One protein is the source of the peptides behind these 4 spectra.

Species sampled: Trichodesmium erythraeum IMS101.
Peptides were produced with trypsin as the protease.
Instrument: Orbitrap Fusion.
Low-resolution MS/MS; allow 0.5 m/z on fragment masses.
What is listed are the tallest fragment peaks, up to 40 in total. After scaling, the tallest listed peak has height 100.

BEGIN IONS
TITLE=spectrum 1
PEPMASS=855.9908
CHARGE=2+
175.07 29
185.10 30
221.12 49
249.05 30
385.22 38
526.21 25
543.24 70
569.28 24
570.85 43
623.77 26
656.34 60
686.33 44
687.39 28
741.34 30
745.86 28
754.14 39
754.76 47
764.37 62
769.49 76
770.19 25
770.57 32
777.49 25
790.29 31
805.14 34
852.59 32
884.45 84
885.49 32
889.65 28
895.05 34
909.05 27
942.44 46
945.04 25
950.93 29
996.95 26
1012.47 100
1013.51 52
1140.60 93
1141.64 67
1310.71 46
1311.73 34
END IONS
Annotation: 175.07 (y1) | 185.10 (b2) | 385.22 (y3) | 526.21 (y5-NH3) | 543.24 (y5) | 570.85 (y10++) | 656.34 (y6) | 764.37 (y14++) | 769.49 (y7) | 884.45 (y8) | 885.49 (y8 iso1) | 942.44 (b9) | 1012.47 (y9) | 1013.51 (y9 iso1) | 1140.60 (y10) | 1141.64 (y10 iso1) | 1310.71 (y12) | 1311.73 (y12 iso1)
Assignment: AISEGLKQDLLGTPIR, 99%

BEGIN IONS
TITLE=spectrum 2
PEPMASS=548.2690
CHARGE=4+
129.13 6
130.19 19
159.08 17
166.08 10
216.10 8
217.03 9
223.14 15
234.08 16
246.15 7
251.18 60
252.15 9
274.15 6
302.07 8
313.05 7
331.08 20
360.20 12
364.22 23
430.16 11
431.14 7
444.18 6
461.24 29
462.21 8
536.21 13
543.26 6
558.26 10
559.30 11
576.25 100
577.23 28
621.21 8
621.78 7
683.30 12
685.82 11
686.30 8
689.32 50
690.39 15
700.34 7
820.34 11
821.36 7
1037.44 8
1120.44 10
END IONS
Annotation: 129.13 (y1-H2O) | 159.08 (imm(W)) | 223.14 (a2) | 234.08 (b2-NH3) | 246.15 (y2) | 251.18 (b2) | 360.20 (y3) | 364.22 (b3) | 444.18 (y4-NH3) | 461.24 (y4) | 462.21 (y4 iso1) | 536.21 (b5) | 558.26 (y5-H2O) | 559.30 (y5-NH3) | 576.25 (y5) | 577.23 (y5 iso1) | 621.21 (b10++) | 683.30 (b6) | 685.82 (b11++) | 689.32 (y6) | 820.34 (y7) | 821.36 (y7 iso1)
Assignment: LHIGDFKDWEEMIDTNVK, 99%

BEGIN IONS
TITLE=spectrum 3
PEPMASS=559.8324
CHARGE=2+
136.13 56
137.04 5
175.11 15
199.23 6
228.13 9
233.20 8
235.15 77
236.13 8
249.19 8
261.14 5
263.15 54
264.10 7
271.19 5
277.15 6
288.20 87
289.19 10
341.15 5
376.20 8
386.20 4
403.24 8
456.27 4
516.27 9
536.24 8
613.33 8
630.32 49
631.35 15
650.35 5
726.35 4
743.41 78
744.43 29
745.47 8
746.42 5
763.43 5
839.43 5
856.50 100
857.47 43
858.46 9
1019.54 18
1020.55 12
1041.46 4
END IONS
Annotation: 136.13 (imm(Y)) | 175.11 (y1) | 235.15 (a2) | 263.15 (b2) | 271.19 (y2-NH3) | 288.20 (y2) | 376.20 (b3) | 386.20 (y3-NH3) | 403.24 (y3) | 516.27 (y4) | 613.33 (y5-NH3) | 630.32 (y5) | 631.35 (y5 iso1) | 726.35 (y6-NH3) | 743.41 (y6) | 744.43 (y6 iso1) | 839.43 (y7-NH3) | 856.50 (y7) | 857.47 (y7 iso1) | 1019.54 (y8) | 1020.55 (y8 iso1)
Assignment: VYLLNLDIR, 99%

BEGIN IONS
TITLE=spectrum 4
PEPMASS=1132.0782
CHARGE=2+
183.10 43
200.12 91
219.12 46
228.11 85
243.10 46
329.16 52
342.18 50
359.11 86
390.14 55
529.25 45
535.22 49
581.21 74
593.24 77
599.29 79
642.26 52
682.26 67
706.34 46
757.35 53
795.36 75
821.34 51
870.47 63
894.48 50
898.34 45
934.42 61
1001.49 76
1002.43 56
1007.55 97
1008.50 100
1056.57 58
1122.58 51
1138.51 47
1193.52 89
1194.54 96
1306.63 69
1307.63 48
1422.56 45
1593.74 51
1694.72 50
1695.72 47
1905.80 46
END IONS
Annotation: 200.12 (a2) | 228.11 (b2) | 342.18 (b3-NH3) | 359.11 (b3) | 535.22 (y4) | 682.26 (y5) | 795.36 (y6) | 894.48 (y7) | 1007.55 (y8) | 1122.58 (y9) | 1193.52 (y10) | 1306.63 (y11) | 1307.63 (y11 iso1) | 1593.74 (y14) | 1694.72 (y15) | 1695.72 (y15 iso1)
Assignment: NLMPLTGDDIADLVLFC(cam)VTR, 99%

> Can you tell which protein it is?
Short-chain dehydrogenase/reductase SDR (Tery_0205, Q119Y0).

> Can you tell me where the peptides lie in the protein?
VYLLNLDIR (58-66), LHIGDFKDWEEMIDTNVK (101-118), AISEGLKQDLLGTPIR (166-181), NLMPLTGDDIADLVLFCVTR (212-231).

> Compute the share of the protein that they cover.
25% of the protein: 63 of 257 residues.